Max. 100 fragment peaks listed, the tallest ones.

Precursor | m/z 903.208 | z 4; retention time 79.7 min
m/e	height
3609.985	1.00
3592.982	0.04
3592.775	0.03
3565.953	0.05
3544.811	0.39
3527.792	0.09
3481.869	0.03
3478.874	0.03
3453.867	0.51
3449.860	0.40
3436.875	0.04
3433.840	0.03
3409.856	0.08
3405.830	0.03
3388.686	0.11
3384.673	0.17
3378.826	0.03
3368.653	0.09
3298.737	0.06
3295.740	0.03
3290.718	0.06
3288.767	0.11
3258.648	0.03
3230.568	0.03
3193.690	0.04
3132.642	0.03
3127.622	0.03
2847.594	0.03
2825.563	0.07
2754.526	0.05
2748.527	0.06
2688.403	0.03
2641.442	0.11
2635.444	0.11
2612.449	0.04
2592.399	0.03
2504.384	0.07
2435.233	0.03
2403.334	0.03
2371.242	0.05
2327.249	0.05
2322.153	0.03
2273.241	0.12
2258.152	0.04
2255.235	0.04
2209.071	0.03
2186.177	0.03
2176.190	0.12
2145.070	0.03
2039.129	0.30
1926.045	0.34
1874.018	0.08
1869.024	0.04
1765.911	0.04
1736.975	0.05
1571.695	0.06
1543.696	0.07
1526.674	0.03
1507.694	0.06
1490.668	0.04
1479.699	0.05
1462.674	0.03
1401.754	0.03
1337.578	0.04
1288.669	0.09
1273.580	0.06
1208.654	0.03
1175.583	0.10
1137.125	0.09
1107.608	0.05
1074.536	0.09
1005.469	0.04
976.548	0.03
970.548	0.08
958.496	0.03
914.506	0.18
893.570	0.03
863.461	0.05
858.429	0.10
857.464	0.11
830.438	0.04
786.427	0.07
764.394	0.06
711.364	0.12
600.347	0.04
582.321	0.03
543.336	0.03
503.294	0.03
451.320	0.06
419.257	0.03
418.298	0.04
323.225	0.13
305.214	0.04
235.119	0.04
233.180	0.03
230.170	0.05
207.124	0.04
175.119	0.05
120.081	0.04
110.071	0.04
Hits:
1. LIQERGWEFMWNERLGYILTC[+57.0215]PSNLGTGLR [low, 60%]
Explained peaks:
175.119  y1
503.294  y5
914.506  y9
1074.536  y10
1175.583  y11
1288.669  y12
1401.754  y13
2209.071  b17
2322.153  b18
2435.233  b19
120.081  immonium F

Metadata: The origin of the sample is Rattus norvegicus. Conditions of this sample: material: hippocampus; time: aged (70 weeks old at start); tmt mix: ethanol gavage and water gavage rats; fraction: 23. Digestion of the proteins employed trypsin. The measurements were made on Q Exactive HF.